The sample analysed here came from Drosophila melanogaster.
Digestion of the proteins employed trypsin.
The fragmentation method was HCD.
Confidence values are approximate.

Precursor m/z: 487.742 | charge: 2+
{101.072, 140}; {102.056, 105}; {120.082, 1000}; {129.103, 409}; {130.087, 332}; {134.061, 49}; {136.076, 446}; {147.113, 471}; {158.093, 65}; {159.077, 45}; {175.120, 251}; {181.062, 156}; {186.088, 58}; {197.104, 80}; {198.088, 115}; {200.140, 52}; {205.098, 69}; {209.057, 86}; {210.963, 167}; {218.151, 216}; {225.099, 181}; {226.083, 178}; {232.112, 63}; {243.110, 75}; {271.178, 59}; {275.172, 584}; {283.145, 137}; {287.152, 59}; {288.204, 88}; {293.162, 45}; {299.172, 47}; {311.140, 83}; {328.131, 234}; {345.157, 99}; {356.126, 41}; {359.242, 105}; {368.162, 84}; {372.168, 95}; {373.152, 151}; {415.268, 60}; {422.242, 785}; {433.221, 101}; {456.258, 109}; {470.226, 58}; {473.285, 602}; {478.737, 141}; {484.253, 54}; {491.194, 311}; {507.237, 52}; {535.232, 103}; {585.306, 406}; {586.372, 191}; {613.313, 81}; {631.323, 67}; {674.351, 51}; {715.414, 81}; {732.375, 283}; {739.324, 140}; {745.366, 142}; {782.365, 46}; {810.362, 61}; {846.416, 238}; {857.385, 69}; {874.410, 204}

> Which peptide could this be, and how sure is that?
1) QNFYFGAK (99%)

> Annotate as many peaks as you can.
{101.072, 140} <a1>; {102.056, 105} <none>; {120.082, 1000} <immonium F>; {129.103, 409} <y1-18>; {130.087, 332} <y1-17>; {134.061, 49} <none>; {136.076, 446} <immonium Y>; {147.113, 471} <y1>; {158.093, 65} <none>; {159.077, 45} <none>; {175.120, 251} <none>; {181.062, 156} <none>; {186.088, 58} <none>; {197.104, 80} <none>; {198.088, 115} <none>; {200.140, 52} <y2-18>; {205.098, 69} <int FG>; {209.057, 86} <none>; {210.963, 167} <none>; {218.151, 216} <y2>; {225.099, 181} <b2-18>; {226.083, 178} <b2-17>; {232.112, 63} <none>; {243.110, 75} <b2>; {271.178, 59} <none>; {275.172, 584} <y3>; {283.145, 137} <int FY-28>; {287.152, 59} <none>; {288.204, 88} <none>; {293.162, 45} <none>; {299.172, 47} <none>; {311.140, 83} <int FY>; {328.131, 234} <none>; {345.157, 99} <none>; {356.126, 41} <none>; {359.242, 105} <none>; {368.162, 84} <int YFG>; {372.168, 95} <b3-18>; {373.152, 151} <b3-17>; {415.268, 60} <none>; {422.242, 785} <y4>; {433.221, 101} <none>; {456.258, 109} <none>; {470.226, 58} <none>; {473.285, 602} <none>; {478.737, 141} <p-18^2>; {484.253, 54} <none>; {491.194, 311} <none>; {507.237, 52} <none>; {535.232, 103} <b4-18>; {585.306, 406} <y5>; {586.372, 191} <none>; {613.313, 81} <none>; {631.323, 67} <none>; {674.351, 51} <none>; {715.414, 81} <none>; {732.375, 283} <y6>; {739.324, 140} <b6-18>; {745.366, 142} <none>; {782.365, 46} <none>; {810.362, 61} <b7-18>; {846.416, 238} <y7>; {857.385, 69} <none>; {874.410, 204} <none>
Likely also present: FREPTNEINALR [z=3] - y1 175.120, y2 288.204, y3 359.242, b3 433.221, y4 473.285, y5 586.372, b5 631.323, y6 715.414, b6 745.366, b7 874.410